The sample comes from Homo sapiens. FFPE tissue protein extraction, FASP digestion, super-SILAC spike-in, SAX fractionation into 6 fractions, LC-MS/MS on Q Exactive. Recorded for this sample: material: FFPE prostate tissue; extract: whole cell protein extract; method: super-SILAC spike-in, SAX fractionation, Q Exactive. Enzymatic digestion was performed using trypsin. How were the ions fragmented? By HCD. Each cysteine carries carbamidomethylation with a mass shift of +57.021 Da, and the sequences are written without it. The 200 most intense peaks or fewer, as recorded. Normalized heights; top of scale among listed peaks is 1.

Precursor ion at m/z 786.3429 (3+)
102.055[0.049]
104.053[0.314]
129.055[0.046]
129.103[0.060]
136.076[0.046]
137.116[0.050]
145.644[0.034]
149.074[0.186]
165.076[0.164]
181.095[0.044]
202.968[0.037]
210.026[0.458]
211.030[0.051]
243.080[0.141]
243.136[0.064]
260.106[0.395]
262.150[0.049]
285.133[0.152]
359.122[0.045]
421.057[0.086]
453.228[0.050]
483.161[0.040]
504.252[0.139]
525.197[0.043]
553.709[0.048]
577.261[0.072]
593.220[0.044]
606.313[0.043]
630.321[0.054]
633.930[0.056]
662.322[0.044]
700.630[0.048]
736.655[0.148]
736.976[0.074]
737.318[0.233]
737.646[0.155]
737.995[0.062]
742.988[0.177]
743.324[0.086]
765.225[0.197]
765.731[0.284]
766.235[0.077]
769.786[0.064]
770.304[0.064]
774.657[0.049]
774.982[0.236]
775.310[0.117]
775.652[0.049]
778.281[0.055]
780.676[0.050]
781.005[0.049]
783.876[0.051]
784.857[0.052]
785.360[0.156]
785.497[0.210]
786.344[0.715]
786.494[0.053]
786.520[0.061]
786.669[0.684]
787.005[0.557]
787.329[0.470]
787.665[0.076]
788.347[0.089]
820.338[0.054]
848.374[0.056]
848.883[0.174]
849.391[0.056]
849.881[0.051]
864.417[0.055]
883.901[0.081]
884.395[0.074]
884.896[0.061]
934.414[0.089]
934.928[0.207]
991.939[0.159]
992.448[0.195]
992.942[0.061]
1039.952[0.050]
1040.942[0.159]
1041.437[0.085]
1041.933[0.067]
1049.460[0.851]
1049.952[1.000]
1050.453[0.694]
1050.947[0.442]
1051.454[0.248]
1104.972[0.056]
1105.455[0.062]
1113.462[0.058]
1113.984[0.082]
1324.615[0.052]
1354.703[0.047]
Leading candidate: MQN(deam)DTAENETTEKEEKSESR (98%)
Precursor error: +4.1 ppm
Bonds covered: 11 of 19
Organism: Homo sapiens
Peak assignments: imm(E) 102.055, imm(M) 104.053, b2-NH3 243.080, b2 260.106, y2 262.150, y5 606.313, y11(2+) 662.322, precursor-NH3(3+) 780.676, precursor-NH3(3+) 13C 781.005, y13(2+) 783.876, y14(2+) 848.374, y7 864.417, y15(2+) 883.901, y15(2+) 13C 884.395, y15(2+) 13C2 884.896, y16(2+) 934.414, y17(2+) 991.939, y17(2+) 13C 992.448, y17(2+) 13C2 992.942, y18-NH3(2+) 1040.942, y18-NH3(2+) 13C 1041.437, y18-NH3(2+) 13C2 1041.933, y18(2+) 1049.460, y19-NH3(2+) 1104.972, y19(2+) 1113.462